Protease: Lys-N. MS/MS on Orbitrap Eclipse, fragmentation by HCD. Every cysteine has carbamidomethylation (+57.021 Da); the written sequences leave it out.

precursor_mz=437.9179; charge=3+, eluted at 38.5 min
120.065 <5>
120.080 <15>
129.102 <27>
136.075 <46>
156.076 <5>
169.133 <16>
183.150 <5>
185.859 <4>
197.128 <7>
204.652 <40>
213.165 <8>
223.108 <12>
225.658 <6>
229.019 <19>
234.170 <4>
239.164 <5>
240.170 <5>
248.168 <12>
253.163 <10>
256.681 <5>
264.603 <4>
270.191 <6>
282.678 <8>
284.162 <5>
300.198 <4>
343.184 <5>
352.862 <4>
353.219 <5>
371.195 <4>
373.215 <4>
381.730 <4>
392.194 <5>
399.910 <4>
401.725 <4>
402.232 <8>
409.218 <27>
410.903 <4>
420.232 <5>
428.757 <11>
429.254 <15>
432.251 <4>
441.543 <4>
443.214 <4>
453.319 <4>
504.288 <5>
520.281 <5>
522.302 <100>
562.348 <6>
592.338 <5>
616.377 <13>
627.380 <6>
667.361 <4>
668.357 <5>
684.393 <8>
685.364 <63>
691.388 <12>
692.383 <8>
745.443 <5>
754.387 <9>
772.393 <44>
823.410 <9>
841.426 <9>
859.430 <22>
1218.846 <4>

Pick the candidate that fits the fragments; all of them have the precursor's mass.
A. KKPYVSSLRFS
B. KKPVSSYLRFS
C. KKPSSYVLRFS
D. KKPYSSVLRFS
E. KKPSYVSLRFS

Selected: B, KKPVSSYLRFS.

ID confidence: 0.99
Peak labels: 409.218 y3; 522.302 y4; 685.364 y5; 343.184 y5++; 772.393 y6; 859.430 y7; 129.102 b2++; 453.319 b4; 627.380 b6; 392.194 y3-NH3; 504.288 y4-H2O; 667.361 y5-H2O; 754.387 y6-H2O; 841.426 y7-H2O; 240.170 b2-NH3; 169.133 internal-PV-CO; 197.128 internal-PV; 270.191 internal-LR; 284.162 internal-PVS; 120.080 immonium F; 136.075 immonium Y